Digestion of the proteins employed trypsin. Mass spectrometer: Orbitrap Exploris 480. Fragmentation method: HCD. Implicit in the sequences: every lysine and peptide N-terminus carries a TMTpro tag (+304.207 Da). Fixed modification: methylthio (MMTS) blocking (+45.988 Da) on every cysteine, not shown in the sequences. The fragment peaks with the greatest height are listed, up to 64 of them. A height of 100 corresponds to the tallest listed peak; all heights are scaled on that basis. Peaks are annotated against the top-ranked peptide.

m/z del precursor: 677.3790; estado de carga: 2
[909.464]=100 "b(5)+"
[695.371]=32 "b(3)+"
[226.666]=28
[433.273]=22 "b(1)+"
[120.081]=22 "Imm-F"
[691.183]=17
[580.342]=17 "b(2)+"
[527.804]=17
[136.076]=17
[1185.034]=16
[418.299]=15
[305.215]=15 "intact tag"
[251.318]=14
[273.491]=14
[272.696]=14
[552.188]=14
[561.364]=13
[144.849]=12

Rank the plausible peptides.
QFDVDILIS (fairly high)

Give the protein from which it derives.
Vacuolar protein sorting-associated protein 29 (VPS29, Q9UBQ0), residues 105 to 113.

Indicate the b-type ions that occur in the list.
b1, b2, b3 and b5.